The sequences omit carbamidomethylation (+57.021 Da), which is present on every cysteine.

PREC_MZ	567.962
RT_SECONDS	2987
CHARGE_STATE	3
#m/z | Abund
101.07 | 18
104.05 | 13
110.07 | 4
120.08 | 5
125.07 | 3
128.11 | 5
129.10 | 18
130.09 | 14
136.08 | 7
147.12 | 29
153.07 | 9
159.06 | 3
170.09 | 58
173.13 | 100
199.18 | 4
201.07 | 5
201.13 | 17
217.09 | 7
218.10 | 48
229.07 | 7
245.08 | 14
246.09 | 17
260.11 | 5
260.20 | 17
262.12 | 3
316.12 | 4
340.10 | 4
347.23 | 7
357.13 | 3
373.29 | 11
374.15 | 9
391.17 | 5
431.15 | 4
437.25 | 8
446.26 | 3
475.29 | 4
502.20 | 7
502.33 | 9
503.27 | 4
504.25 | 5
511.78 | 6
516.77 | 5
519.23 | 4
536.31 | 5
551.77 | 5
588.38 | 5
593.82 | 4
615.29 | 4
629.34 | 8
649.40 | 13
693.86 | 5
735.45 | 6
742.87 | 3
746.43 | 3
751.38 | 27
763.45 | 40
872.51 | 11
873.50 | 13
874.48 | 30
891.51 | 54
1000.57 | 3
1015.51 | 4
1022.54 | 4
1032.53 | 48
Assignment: TVDEADAQHFIQSIK (confidence 99%)
Calculated mass: 1700.8370 Da; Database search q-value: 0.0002; Source protein: Putative translation regulator (yvyE, A0A1D2LSU4); Position in protein: 30-44; Species: Brochothrix thermosphacta; Precursor neutral mass: 1700.864 Da; Order not shown by the fragments: T1-V2
Annotated peaks: 101.07 imm. Q; 110.07 imm. H; 120.08 imm. F; 129.10 y1-H2O; 130.09 y1-NH3; 147.12 y1; 173.13 a2; 201.13 b2; 260.20 y2; 316.12 internal DEA; 347.23 y3; 431.15 internal DEAD; 475.29 y4; 536.31 y9++; 588.38 y5; 593.82 y10++; 629.34 y11++; 693.86 y12++; 735.45 y6; 742.87 y13-NH3++; 751.38 y13++; 872.51 y7; 1000.57 y8
Probably co-isolated: NMQNFELLK (2+, m/z 568.80): 246.09 b2; 373.29 y3; 374.15 b3; 502.33 y4; 649.40 y5; 763.45 y6; 891.51 y7; 1022.54 y8

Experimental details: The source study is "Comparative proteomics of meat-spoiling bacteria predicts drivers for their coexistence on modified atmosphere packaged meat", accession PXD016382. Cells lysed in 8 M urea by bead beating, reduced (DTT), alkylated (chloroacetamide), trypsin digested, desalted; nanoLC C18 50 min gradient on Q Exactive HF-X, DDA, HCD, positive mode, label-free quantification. Experimental condition: material: bacterial cells; medium: meat simulation medium; time: exponential growth phase. Proteins were digested with trypsin. MS/MS on Q Exactive HF-X, fragmentation by HCD.